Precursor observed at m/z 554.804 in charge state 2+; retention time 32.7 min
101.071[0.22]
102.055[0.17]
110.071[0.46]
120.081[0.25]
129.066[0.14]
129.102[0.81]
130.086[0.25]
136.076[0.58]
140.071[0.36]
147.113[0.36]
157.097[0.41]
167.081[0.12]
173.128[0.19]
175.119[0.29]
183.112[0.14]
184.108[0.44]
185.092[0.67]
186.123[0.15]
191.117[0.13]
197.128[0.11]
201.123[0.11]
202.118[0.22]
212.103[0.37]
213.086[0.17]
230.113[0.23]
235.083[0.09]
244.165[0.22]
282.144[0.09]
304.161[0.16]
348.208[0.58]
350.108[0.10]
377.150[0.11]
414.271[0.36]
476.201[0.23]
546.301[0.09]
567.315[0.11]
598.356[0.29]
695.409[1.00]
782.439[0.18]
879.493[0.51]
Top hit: QTPSPPSPGLK, almost certain
Chemical formula: C49H81N13O16; Cleavages seen: 6 of 10; Residues the ladder does not order: Q1-T2, P6-S7, P8-L10
Assigned peaks: [(147.113, "y1+"), (414.271, "y4+"), (598.356, "y6+"), (695.409, "y7+"), (348.208, "y7++"), (782.439, "y8+"), (879.493, "y9+"), (230.113, "b2+"), (129.102, "y1-H2O+"), (130.086, "y1-NH3+"), (212.103, "b2-H2O+"), (213.086, "b2-NH3+"), (101.071, "a1+"), (202.118, "a2+"), (157.097, "PS-CO internal"), (167.081, "PS-H2O internal"), (185.092, "PS internal"), (282.144, "PSP internal")]

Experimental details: Species: Drosophila melanogaster. The proteins had been digested by trypsin. Run on Q Exactive, fragmented with HCD.